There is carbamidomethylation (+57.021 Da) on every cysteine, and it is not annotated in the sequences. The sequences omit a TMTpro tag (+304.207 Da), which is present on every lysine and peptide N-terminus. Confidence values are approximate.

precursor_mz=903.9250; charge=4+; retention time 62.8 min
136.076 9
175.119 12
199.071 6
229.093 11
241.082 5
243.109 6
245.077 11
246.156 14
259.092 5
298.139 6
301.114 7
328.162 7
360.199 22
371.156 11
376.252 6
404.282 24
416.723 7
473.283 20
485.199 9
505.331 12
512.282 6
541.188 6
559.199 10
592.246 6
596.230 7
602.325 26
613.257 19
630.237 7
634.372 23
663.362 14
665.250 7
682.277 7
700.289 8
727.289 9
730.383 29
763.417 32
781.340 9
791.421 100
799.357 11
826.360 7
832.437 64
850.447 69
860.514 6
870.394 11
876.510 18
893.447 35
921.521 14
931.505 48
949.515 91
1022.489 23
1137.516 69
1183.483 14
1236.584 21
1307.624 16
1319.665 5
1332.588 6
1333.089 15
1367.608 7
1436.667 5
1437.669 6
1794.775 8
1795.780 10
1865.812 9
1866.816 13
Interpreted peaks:
  949.515 b6
  1137.516 y9
  850.447 b5
  832.437 b5-H2O
  931.505 b6-H2O
  893.447 y7
  763.417 b4
  730.383 y6
  602.325 y5
  404.282 b1
  1022.489 y8
  634.372 b3
  360.199 y3
  1236.584 y10
  473.283 y4
  613.257 internal PSGENQ
  1307.624 y11
  1333.089 y25^2 isotope
  246.156 y2
  921.521 a6
  1866.816 y17 isotope
  505.331 b2
  175.119 y1
  371.156 internal PSGE
  245.077 internal DE
  1795.780 y16 isotope
  485.199 internal PSGEN
  1865.812 y17
  136.076 imm Y
  1794.775 y16
  301.114 internal GEN
  1332.588 y25^2
  243.109 internal NQ
  1437.669 y12 isotope
  259.092 internal EE
  241.082 internal EE-H2O
  1436.667 y12
  1319.665 b10
Matches:
* VTEESVPSGENQSVAGGDEEAVDEYQELNAR (prob. 0.99)
Molecular formula: C143[13C]7H235N39[15N]2O62 | Precursor mass error: +1.0 ppm | Explained intensity: 73% | Bonds covered: 21 of 30 | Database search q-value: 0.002 | Source protein: Exocyst complex component 1 (Exoc1, Q6P1Y9)

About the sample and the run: The sample analysed here came from Mus musculus. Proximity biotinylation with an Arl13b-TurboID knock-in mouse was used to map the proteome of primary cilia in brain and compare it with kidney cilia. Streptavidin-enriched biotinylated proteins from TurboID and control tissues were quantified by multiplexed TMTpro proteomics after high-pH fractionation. The digestion used trypsin. Precursor fragmentation: HCD.